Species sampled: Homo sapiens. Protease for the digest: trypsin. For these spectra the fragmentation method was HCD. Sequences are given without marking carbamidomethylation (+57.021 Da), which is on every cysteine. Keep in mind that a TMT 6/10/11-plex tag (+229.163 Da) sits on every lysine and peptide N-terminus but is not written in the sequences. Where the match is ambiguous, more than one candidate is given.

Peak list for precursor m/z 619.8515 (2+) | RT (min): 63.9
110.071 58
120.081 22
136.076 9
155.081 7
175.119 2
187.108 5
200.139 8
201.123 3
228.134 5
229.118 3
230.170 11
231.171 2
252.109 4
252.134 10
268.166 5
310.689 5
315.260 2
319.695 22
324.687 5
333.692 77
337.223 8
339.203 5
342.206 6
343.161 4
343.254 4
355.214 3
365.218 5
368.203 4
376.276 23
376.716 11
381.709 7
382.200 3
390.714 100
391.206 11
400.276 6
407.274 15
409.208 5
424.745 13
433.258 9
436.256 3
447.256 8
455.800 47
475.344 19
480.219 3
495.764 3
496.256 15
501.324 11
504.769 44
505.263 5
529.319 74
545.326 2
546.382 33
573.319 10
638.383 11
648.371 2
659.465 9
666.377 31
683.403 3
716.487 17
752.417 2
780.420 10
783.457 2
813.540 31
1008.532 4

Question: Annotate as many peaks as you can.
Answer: {"231.171": "y2", "573.319": "y5", "343.254": "b1", "400.276": "b2", "529.319": "b3", "666.377": "b4", "333.692": "b4++", "780.420": "b5", "390.714": "b5++", "447.256": "b6++", "1008.532": "b7", "504.769": "b7++", "648.371": "b4-H2O", "324.687": "b4-H2O++", "381.709": "b5-H2O++", "382.200": "b5-NH3++", "495.764": "b7-H2O++", "496.256": "b7-NH3++", "315.260": "a1", "501.324": "a3", "638.383": "a4", "200.139": "NI-CO internal", "201.123": "ID-CO internal", "228.134": "NI internal", "229.118": "ID internal", "252.109": "HN internal", "343.161": "NID internal", "480.219": "HNID internal", "110.071": "imm H", "230.170": "whole tag"}

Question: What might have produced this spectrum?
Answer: LGEHNIDVL - 0.98